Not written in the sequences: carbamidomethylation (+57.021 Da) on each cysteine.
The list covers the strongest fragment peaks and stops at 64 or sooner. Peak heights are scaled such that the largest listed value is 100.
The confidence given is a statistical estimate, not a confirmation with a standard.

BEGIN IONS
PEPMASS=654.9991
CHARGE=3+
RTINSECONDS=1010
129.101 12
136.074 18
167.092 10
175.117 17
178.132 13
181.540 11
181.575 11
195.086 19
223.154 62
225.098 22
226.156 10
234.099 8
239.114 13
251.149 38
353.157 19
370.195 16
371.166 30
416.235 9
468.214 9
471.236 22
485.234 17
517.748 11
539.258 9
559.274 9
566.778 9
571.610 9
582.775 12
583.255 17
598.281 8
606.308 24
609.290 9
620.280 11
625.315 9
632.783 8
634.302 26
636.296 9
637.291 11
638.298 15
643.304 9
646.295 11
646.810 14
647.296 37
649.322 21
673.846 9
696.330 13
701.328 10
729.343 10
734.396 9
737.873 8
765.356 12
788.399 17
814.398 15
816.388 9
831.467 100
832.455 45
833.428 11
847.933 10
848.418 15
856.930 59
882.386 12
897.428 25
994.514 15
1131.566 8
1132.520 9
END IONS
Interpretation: HIHTQAGSHYPKSGSTVR
Estimated probability: 90%
Mods: none
Chemical formula: C84H131N29O26
Theoretical neutral mass: 1961.9820 Da
Precursor error: -3.3 ppm
Explained intensity: 50%
Backbone bonds with an ion: 8 of 17
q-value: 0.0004
Taxon: Homo sapiens
Stretches of unproven order: H1-I2, A6-H9, P11-K12, S13-V17
Fragment assignments: 831.467 [y8], 223.154 [a2], 856.930 [y16²⁺], 251.149 [b2], 606.308 [y6], 225.098 [internal SH], 649.322 [precursor-NH3³⁺], 353.157 [internal AGSH], 136.074 [imm(Y)], 485.234 [b9²⁺], 788.399 [y15²⁺], 175.117 [y1], 370.195 [b3-H2O], 994.514 [y9], 814.398 [b8-H2O], 848.418 [y16-NH3²⁺], 239.114 [internal HT], 847.933 [y16-H2O²⁺], 226.156 [internal PK], 416.235 [y8²⁺], 1132.520 [b10], 673.846 [y13²⁺], 566.778 [b10²⁺], 737.873 [y14²⁺]

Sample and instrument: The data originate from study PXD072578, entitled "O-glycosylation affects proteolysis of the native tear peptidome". Sample organism: Homo sapiens. Digestion enzyme: none used. Spectra from Orbitrap Eclipse, fragmentation method HCD.